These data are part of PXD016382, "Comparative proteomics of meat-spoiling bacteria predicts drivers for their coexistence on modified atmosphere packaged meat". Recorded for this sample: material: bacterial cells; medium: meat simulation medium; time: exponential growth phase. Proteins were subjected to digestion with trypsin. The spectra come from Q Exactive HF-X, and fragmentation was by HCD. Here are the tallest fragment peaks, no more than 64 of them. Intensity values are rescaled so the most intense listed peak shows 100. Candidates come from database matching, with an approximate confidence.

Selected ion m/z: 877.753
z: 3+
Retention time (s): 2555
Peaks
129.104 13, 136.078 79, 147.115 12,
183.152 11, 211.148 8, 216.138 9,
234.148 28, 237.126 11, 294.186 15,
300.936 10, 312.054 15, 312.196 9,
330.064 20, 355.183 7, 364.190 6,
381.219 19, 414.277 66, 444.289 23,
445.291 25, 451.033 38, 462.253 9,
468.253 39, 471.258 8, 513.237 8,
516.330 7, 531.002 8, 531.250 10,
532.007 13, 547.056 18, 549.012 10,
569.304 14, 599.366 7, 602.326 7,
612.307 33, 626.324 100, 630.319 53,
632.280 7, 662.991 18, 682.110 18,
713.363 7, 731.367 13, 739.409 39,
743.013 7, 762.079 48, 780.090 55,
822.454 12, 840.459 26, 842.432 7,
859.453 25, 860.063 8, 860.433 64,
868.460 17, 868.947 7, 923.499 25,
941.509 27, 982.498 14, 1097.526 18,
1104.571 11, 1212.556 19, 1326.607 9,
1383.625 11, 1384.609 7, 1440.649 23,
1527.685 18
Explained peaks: y1-H2O (129.10), immonium Y (136.08), y1 (147.12), internal PI-CO (183.15), internal PI (211.15), y2-H2O (216.14), y2 (234.15), internal PIT-H2O (294.19), internal PIT (312.20), b7-H2O++ (355.18), b7++ (364.19), y3 (381.22), b9-H2O++ (462.25), y4 (468.25), b9++ (471.26), b5-H2O (513.24), b5 (531.25), y5 (569.30), a6 (602.33), b6-H2O (612.31), y6 (626.32), b6 (630.32), y7 (739.41), b8-H2O (822.45), b8 (840.46), y8 (868.46), b9-H2O (923.50), b9 (941.51), y9 (982.50), y10 (1097.53), b10 (1104.57), y11 (1212.56), y12 (1326.61), y13 (1383.63), y14 (1440.65), y15 (1527.69)
First choice: EASKDVPITYSGGNDDNEIGTSFSK
Certainty: very strong
Other possibilities: -
Modifications: none; Formula: C111H171N29O45; Calculated monoisotopic mass: 2630.1984 Da; Matched intensity: 58%; Bond coverage: 20 of 24; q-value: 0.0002; Protein match: phosphoenolpyruvate--glycerone phosphotransferase (dhaM, A0A1D2K391); Precursor neutral mass: 2630.237 Da